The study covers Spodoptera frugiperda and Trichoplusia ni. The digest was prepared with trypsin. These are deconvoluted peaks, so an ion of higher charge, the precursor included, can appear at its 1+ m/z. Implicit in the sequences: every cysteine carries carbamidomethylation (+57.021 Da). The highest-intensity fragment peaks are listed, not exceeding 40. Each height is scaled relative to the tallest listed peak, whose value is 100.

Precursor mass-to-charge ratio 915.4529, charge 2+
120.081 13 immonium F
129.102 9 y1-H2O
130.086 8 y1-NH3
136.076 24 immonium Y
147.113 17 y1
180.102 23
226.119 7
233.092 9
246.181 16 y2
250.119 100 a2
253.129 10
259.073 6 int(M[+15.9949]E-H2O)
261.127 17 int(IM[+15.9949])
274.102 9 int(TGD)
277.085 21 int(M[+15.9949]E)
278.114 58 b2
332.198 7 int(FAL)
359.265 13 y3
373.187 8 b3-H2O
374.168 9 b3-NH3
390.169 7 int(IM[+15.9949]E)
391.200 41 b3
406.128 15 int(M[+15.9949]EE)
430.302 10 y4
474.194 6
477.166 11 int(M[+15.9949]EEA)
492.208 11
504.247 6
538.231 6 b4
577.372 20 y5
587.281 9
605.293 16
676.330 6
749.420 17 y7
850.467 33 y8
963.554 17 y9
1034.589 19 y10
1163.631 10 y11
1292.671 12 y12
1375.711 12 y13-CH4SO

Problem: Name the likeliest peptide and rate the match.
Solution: NYIM[+15.9949]EEAITGDFALVK (confident, 99%)

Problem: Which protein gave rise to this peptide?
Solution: Succinyl-CoA:3-ketoacid-coenzyme A transferase (LOC118262056, A0A2H1V2Q3, Spodoptera frugiperda), residues 197 to 212.

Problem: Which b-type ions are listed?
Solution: b2, b3 and b4.

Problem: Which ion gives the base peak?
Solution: That's a2 at m/z 250.119, in other words the first 2 residues (NY), charge 1+, minus CO.

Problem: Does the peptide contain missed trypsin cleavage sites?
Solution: None.